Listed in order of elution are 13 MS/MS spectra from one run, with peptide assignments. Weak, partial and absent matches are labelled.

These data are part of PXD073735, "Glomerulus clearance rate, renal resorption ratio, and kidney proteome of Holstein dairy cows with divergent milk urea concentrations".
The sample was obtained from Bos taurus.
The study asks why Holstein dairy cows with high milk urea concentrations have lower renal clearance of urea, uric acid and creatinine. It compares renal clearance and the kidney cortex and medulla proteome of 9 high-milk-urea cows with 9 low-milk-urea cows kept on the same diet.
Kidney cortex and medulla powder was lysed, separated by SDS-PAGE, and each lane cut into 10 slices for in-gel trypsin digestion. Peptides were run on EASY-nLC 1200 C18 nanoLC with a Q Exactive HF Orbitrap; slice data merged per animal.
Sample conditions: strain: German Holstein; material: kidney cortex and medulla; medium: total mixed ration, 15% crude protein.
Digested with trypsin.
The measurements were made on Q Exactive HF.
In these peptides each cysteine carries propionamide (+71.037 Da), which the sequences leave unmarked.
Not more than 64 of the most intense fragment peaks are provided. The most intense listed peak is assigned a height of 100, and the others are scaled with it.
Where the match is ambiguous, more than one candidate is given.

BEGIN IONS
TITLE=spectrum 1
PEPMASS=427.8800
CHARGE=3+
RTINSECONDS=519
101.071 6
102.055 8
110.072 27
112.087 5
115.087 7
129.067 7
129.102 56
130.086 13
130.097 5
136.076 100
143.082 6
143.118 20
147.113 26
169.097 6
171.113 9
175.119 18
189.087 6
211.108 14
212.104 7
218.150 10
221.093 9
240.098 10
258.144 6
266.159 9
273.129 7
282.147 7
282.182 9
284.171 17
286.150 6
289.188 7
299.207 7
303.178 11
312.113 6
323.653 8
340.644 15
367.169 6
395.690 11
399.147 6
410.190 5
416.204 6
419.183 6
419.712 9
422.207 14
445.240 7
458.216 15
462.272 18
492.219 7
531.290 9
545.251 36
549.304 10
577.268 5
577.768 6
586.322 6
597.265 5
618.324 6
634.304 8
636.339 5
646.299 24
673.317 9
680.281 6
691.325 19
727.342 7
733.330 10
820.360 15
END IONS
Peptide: KGIYSSTSCHK (prob. 99%)
Molecular formula: C54H88N16O18S; Theoretical neutral mass: 1280.6183 Da; Error: -0.1 ppm; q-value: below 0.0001; Source protein: Pro-cathepsin H (CTSH, Q3T0I2)
Assigned peaks:
m/z 147.113: y1
m/z 284.171: y2
m/z 458.216: y3
m/z 545.251: y4
m/z 273.129: y4++
m/z 646.299: y5
m/z 323.653: y5++
m/z 733.330: y6
m/z 367.169: y6++
m/z 820.360: y7
m/z 492.219: y8++
m/z 577.268: y10++
m/z 299.207: b3
m/z 462.272: b4
m/z 549.304: b5
m/z 636.339: b6
m/z 129.102: y1-H2O
m/z 130.086: y1-NH3
m/z 169.097: b2-NH3
m/z 282.182: b3-NH3
m/z 445.240: b4-NH3
m/z 531.290: b5-H2O
m/z 618.324: b6-H2O
m/z 422.207: precursor-NH3+++
m/z 143.118: internal GI-CO
m/z 171.113: internal GI
m/z 189.087: internal ST
m/z 312.113: internal CH
m/z 399.147: internal SCH
m/z 110.072: immonium H
m/z 136.076: immonium Y
m/z 577.768: y10++ iso1

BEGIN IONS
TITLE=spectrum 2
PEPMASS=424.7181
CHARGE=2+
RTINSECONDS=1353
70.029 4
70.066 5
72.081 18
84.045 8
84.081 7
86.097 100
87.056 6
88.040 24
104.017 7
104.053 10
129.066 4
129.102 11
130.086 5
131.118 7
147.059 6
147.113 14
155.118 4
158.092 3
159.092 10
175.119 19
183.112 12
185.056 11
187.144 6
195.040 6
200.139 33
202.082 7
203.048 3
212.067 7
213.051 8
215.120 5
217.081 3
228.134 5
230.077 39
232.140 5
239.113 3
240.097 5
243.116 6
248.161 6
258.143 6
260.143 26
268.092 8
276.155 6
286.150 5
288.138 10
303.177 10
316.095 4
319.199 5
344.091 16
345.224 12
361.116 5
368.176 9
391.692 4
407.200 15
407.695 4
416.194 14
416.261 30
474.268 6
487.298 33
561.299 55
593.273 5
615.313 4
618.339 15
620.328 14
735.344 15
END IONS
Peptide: LCSEIGR (prob. 99%)
Molecular formula: C34H61N11O12S; Theoretical neutral mass: 847.4222 Da; Error: -0.6 ppm; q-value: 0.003; Source protein: Glutathione hydrolase (GGT1, G3N2D8)
Assigned peaks:
m/z 175.119: y1
m/z 232.140: y2
m/z 345.224: y3
m/z 474.268: y4
m/z 561.299: y5
m/z 735.344: y6
m/z 368.176: y6++
m/z 288.138: b2
m/z 158.092: y1-NH3
m/z 260.143: a2
m/z 84.045: immonium E-H2O
m/z 86.097: immonium L/I
Apparently also in the isolation window: DNMALQR (2+, m/z 424.21): b2 230.077, y2 303.177, b3 361.116, y3 416.261, y4 487.298, y5 618.339

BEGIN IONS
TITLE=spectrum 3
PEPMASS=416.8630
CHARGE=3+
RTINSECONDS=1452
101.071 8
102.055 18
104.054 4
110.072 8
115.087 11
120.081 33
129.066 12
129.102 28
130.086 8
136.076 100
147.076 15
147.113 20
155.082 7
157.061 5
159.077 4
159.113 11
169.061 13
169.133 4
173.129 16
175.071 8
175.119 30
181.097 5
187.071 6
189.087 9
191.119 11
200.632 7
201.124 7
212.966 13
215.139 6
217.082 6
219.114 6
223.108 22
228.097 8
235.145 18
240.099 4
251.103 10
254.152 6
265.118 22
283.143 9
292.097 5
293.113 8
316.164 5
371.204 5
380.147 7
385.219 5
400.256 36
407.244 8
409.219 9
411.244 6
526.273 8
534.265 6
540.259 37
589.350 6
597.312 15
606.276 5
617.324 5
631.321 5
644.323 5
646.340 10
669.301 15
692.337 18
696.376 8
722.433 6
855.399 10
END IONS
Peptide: SYEPQEDPGVK (prob. 99%)
Molecular formula: C54H81N13O21; Theoretical neutral mass: 1247.5670 Da; Error: +0.1 ppm; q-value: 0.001; Source protein: Transaldolase (TALDO1, G5E5C8)
Assigned peaks:
m/z 147.113: y1
m/z 400.256: y4
m/z 200.632: y4++
m/z 644.323: y6
m/z 251.103: b2
m/z 380.147: b3
m/z 129.102: y1-H2O
m/z 130.086: y1-NH3
m/z 223.108: a2
m/z 254.152: internal PGV
m/z 101.071: immonium Q
m/z 102.055: immonium E
m/z 136.076: immonium Y
Apparently also in the isolation window: YVGSM(ox)VADVHR (3+, m/z 417.20): y1 175.119, y3 411.244, y4 526.273, y5 597.312, y6 696.376

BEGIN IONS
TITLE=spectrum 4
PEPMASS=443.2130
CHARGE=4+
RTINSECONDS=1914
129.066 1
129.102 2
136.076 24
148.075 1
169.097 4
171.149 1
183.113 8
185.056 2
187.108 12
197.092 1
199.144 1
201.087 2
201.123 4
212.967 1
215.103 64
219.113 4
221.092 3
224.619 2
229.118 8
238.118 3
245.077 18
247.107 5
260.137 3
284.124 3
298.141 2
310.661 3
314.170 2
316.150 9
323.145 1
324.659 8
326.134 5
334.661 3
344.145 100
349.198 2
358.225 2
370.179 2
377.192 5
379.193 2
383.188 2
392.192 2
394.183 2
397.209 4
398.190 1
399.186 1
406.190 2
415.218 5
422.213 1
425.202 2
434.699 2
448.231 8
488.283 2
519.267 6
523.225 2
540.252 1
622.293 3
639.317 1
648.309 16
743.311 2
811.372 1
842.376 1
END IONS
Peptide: DDTIHENDDVKEAIR (prob. 60%)
Assigned peaks:
m/z 488.283: y4
m/z 358.225: y6++

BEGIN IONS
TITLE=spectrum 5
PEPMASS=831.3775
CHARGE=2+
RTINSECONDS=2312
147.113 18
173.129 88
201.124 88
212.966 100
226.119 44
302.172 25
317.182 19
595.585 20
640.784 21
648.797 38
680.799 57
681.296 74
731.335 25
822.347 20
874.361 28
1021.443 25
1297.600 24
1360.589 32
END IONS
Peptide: TVTPQNFSNYESM(ox)K (prob. 90%)
Molecular formula: C71H108N18O26S; Theoretical neutral mass: 1660.7403 Da; Error: +0.1 ppm; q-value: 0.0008; Source protein: medium-chain acyl-CoA ligase (ACSM3, F1MES1)
Assigned peaks:
m/z 147.113: y1
m/z 874.361: y7
m/z 1360.589: y11
m/z 680.799: y11++
m/z 201.124: b2
m/z 302.172: b3
m/z 317.182: y3-CH4SO
m/z 648.797: y11-CH4SO++
m/z 173.129: a2
m/z 226.119: internal PQ
m/z 681.296: y11++ iso1

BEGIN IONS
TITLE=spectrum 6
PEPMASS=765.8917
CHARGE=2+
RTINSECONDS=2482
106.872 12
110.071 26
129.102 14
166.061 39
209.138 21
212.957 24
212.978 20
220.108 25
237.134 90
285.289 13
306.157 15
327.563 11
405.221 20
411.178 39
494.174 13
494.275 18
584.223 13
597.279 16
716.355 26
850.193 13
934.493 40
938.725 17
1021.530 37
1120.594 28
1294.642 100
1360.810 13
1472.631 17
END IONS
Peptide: VHCVSPLLYESGR (prob. 90%)
Molecular formula: C67H107N19O20S; Theoretical neutral mass: 1529.7660 Da; Error: +1.8 ppm; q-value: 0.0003; Source protein: Sushi domain containing 2 (SUSD2, F1MSE7)
Assigned peaks:
m/z 934.493: y8
m/z 1021.530: y9
m/z 1120.594: y10
m/z 1294.642: y11
m/z 716.355: y12++
m/z 237.134: b2
m/z 411.178: b3
m/z 597.279: b5
m/z 209.138: a2
m/z 110.071: immonium H

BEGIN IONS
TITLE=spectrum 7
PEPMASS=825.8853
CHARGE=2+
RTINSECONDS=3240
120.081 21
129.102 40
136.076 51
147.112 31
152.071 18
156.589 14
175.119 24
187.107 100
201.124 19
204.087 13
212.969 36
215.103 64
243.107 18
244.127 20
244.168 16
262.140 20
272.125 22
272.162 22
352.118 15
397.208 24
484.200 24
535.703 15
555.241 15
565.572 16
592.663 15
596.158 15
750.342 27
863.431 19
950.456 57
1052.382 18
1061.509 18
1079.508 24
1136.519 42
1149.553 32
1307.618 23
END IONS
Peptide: DVEGTAQSLTEQMNK (prob. 99%)
Molecular formula: C66H111N19O28S; Theoretical neutral mass: 1649.7567 Da; Error: -0.4 ppm; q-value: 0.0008; Source protein: Sequestosome 1 (SQSTM1, A0A3Q1LVE4)
Assigned peaks:
m/z 147.112: y1
m/z 750.342: y6
m/z 863.431: y7
m/z 950.456: y8
m/z 1149.553: y10
m/z 1307.618: y12
m/z 215.103: b2
m/z 129.102: y1-H2O
m/z 244.127: y2-NH3
m/z 484.200: b5-H2O
m/z 555.241: b6-H2O
m/z 187.107: a2
m/z 201.124: internal SL

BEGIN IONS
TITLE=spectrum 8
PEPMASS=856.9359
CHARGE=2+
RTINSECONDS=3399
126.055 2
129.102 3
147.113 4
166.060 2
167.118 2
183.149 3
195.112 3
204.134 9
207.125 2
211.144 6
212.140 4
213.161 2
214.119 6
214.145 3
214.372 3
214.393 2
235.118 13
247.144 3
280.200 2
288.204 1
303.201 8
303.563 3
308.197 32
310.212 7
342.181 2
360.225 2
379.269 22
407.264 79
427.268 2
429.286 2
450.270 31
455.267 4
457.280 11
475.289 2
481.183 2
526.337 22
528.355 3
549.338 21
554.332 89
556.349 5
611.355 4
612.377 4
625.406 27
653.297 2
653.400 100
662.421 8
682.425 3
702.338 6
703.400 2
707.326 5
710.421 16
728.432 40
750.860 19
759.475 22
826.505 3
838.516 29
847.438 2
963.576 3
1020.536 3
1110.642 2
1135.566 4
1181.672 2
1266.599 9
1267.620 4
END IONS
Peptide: LVPHMDMSVVETQVK (prob. 90%)
Molecular formula: C74H125N19O23S2; Theoretical neutral mass: 1711.8637 Da; Error: -3.8 ppm; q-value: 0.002; Source protein: Carnosine dipeptidase 1 (CNDP1, F1MWP9)
Assigned peaks:
m/z 147.113: y1
m/z 475.289: y4
m/z 703.400: y6
m/z 1020.536: y9
m/z 1135.566: y10
m/z 1266.599: y11
m/z 702.338: y12++
m/z 750.860: y13++
m/z 213.161: b2
m/z 310.212: b3
m/z 129.102: y1-H2O
m/z 457.280: y4-H2O

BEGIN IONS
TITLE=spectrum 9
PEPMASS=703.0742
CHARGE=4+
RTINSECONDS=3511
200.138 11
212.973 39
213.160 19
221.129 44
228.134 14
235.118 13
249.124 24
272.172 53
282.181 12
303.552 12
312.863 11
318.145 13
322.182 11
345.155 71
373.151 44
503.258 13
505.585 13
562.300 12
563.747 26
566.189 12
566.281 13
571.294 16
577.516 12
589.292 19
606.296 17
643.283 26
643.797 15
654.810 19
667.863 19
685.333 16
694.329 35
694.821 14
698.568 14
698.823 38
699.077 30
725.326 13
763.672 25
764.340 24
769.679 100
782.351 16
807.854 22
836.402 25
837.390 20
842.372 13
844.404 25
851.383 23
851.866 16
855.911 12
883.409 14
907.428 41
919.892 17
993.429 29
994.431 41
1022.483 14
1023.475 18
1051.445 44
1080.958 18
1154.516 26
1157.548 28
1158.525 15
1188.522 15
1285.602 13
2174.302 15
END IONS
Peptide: QGGFLPGGGSLHSPMTPHGPDANCFEK (prob. 90%)
Molecular formula: C122H181N35O38S2; Theoretical neutral mass: 2808.2748 Da; Error: -2.5 ppm; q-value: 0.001; Source protein: Homogentisate 1,2-dioxygenase (HGD, A0A3Q1N7G4)
Assigned peaks:
m/z 782.351: y6
m/z 994.431: y8
m/z 1051.445: y9
m/z 1188.522: y10
m/z 643.283: y11++
m/z 807.854: y14++
m/z 851.383: y15++
m/z 919.892: y16++
m/z 769.679: y22+++
m/z 503.258: b5
m/z 764.340: y6-H2O
m/z 842.372: y15-H2O++
m/z 373.151: b4-NH3
m/z 589.292: b13-H2O++
m/z 698.568: precursor-H2O++++
m/z 698.823: precursor-NH3++++
m/z 699.077: precursor-NH3++++ iso1

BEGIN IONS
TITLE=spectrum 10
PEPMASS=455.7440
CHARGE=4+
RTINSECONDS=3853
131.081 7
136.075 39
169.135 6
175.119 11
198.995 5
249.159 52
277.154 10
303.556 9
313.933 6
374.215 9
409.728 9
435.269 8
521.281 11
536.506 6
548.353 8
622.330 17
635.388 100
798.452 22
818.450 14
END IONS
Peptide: SATQSAEITIPVTFQAR (prob. 90%)
Molecular formula: C79H130N22O27; Theoretical neutral mass: 1818.9476 Da; Error: -0.4 ppm; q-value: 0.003; Source protein: Heat shock protein beta-1 (HSPB1, Q3T149)
Assigned peaks:
m/z 175.119: y1
m/z 374.215: y3
m/z 521.281: y4
m/z 622.330: y5
m/z 818.450: y7
m/z 409.728: y7++
m/z 131.081: a2
Apparently also in the isolation window: LYSLLFR (2+, m/z 456.27): b2 277.154, y3 435.269, y4 548.353, y5 635.388, y6 798.452

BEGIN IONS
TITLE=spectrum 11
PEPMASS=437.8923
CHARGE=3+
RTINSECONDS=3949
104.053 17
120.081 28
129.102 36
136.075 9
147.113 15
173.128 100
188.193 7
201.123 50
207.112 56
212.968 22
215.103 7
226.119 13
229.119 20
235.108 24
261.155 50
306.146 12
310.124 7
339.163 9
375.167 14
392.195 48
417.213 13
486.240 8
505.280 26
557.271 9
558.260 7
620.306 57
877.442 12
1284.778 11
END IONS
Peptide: SLSFASVDLMNK (prob. 99%)
Molecular formula: C57H94N14O19S; Theoretical neutral mass: 1310.6540 Da; Error: +0.8 ppm; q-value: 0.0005; Source protein: Acyl-coenzyme A thioesterase 13 (ACOT13, F6QGE6)
Assigned peaks:
m/z 147.113: y1
m/z 261.155: y2
m/z 392.195: y3
m/z 505.280: y4
m/z 620.306: y5
m/z 877.442: y8
m/z 201.123: b2
m/z 129.102: y1-H2O
m/z 375.167: y3-NH3
m/z 417.213: b4-H2O
m/z 173.128: a2
m/z 207.112: internal SF-CO
m/z 215.103: internal VD
m/z 229.119: internal DL
m/z 235.108: internal SF
m/z 306.146: internal SFA
m/z 104.053: immonium M
m/z 120.081: immonium F

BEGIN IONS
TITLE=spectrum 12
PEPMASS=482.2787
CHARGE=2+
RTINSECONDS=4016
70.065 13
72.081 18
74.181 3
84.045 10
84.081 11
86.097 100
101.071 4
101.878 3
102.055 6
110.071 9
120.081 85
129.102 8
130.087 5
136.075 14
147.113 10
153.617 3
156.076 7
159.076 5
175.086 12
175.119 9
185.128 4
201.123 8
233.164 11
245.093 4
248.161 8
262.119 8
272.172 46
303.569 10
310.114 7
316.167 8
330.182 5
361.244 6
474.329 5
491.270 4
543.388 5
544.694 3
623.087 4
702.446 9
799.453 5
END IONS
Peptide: FNLDLLTK (prob. 99%)
Molecular formula: C45H74N10O13; Theoretical neutral mass: 962.5437 Da; Error: -0.9 ppm; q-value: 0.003
Assigned peaks:
m/z 147.113: y1
m/z 248.161: y2
m/z 361.244: y3
m/z 474.329: y4
m/z 702.446: y6
m/z 262.119: b2
m/z 129.102: y1-H2O
m/z 130.087: y1-NH3
m/z 799.453: y7-NH3
m/z 245.093: b2-NH3
m/z 84.081: immonium K-NH3
m/z 86.097: immonium L/I
m/z 120.081: immonium F

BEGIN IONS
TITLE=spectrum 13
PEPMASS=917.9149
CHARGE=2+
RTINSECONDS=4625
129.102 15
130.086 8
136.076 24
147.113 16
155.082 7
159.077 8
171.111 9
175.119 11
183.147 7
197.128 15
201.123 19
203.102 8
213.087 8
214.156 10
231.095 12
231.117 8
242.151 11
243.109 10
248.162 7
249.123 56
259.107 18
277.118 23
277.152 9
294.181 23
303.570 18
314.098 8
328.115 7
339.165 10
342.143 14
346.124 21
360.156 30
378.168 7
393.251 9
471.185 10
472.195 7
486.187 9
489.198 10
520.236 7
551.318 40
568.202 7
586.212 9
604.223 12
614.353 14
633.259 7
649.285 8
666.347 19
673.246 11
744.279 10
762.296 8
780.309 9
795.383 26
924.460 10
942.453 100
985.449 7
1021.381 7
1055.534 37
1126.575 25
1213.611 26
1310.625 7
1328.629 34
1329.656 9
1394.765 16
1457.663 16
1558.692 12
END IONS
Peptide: EFTEDSAIFEDGTVFK (prob. 90%)
Molecular formula: C83H119N17O30; Theoretical neutral mass: 1833.8309 Da; Error: -8.5 ppm; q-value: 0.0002; Source protein: Flavin-containing monooxygenase 3 (FMO3, Q8HYJ9)
Assigned peaks:
m/z 147.113: y1
m/z 294.181: y2
m/z 393.251: y3
m/z 551.318: y5
m/z 666.347: y6
m/z 795.383: y7
m/z 942.453: y8
m/z 1055.534: y9
m/z 1126.575: y10
m/z 1213.611: y11
m/z 1328.629: y12
m/z 1457.663: y13
m/z 277.118: b2
m/z 378.168: b3
m/z 780.309: b7
m/z 129.102: y1-H2O
m/z 130.086: y1-NH3
m/z 277.152: y2-NH3
m/z 924.460: y8-H2O
m/z 1310.625: y12-H2O
m/z 259.107: b2-H2O
m/z 360.156: b3-H2O
m/z 489.198: b4-H2O
m/z 604.223: b5-H2O
m/z 762.296: b7-H2O
m/z 249.123: a2
m/z 159.077: internal SA
m/z 201.123: internal TV
m/z 328.115: internal TED-H2O
m/z 346.124: internal TED